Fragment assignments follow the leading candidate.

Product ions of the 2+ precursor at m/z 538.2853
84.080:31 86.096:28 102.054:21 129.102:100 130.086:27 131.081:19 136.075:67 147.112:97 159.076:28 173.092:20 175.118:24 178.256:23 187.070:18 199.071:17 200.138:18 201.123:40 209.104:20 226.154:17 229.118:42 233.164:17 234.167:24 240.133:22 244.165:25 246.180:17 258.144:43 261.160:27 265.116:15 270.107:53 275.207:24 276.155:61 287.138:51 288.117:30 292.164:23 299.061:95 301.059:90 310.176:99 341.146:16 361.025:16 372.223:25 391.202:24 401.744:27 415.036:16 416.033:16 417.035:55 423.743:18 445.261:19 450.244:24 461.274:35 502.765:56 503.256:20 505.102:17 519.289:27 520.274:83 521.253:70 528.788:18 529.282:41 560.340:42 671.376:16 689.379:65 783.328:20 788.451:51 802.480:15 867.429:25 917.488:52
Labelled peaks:
mz,ion
84.080,K-NH3 immonium
102.054,E immonium
129.102,y1-H2O+
130.086,y1-NH3+
131.081,a2+
147.112,y1+
159.076,b2+
270.107,b3-H2O+
275.207,y2+
288.117,b3+
450.244,y8-H2O++
461.274,y4+
502.765,y9++
529.282,prec-H2O++
560.340,y5+
671.376,y6-H2O+
689.379,y6+
788.451,y7+
917.488,y8+
Candidates: {"ASEVEVGEKK": 0.99}
Modifications: none | Molecular formula: C45H78N12O18 | Calculated mass: 1074.5557 Da | Precursor mass error: +0.3 ppm | Share of listed intensity explained: 36% | Bond coverage: 8 of 9 | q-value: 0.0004 | Measured neutral mass: 1074.556 Da | Peptide ends: one end was not made by the enzyme | Residues the ladder does not order: G7-E8

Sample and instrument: Yeast (Saccharomyces cerevisiae) strains expressing HA-tagged Tom40 or a Tom40-18 variant were compared with a pdr5-deletion strain carrying the empty p426-ADH vector, four replicates each. The design likely probes proteins associated with the mitochondrial outer membrane translocase Tom40. Enzymatic digestion was performed using trypsin. MS2 fragmentation method: HCD.